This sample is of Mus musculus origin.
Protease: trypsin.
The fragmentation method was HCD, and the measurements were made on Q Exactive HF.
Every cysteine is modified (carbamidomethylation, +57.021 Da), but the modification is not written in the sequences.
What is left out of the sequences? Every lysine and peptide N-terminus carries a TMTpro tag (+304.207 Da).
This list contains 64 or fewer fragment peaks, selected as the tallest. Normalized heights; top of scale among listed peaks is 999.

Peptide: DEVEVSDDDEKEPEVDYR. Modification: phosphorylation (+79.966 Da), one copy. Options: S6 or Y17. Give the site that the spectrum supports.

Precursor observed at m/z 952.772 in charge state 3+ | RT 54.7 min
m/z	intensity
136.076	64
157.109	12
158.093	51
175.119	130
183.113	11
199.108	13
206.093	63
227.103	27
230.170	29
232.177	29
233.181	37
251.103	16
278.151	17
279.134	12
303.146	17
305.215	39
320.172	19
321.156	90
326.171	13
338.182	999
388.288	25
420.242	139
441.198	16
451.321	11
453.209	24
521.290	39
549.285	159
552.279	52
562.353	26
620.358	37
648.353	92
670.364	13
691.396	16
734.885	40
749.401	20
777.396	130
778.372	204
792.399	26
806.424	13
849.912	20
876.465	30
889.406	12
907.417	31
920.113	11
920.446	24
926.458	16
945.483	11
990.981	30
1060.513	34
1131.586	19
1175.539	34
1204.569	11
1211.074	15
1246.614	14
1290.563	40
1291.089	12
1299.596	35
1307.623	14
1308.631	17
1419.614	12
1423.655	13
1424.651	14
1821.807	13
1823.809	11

Agreement with y(2) at 338.182, y(4) at 552.279 and y(6) at 778.372 is found for S6 but not for Y17. The site turns out to be S6: DEVEVS[Phospho]DDDEKEPEVDYR.

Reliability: confident
Peak identities: y(1) at 175.119, y(2) at 338.182, y(3) at 453.209, y(4) at 552.279, y(6) at 778.372, y(7) at 907.417, y(8)(2+) at 670.364, y(9)(2+) at 734.885, y(10)(2+) at 792.399, y(11)(2+) at 849.912, b(1) at 420.242, b(2) at 549.285, b(3) at 648.353, b(4) at 777.396, b(5) at 876.465, y(1)-H2O at 157.109, y(1)-NH3 at 158.093, y(2)-H2O at 320.172, y(2)-NH3 at 321.156, y(7)-H2O at 889.406, b(6)-H3PO4 at 945.483, b(7)-H3PO4 at 1060.513, b(8)-H3PO4 at 1175.539, b(9)-H3PO4 at 1290.563, b(10)-H3PO4 at 1419.614, b(11)-H3PO4(2+) at 926.458, b(12)-H3PO4(2+) at 990.981, b(16)-H3PO4(2+) at 1211.074, a(2) at 521.290, a(3) at 620.358, a(4) at 749.401, parent-H3PO4(3+) at 920.113, internal-EP-CO at 199.108, internal-EP at 227.103, internal-PEV at 326.171, internal-PEVD at 441.198, internal-EK at 562.353, internal-EKE at 691.396, internal-DEKE at 806.424, imm Y at 136.076, intact tag at 305.215, parent-H3PO4(3+) iso1 at 920.446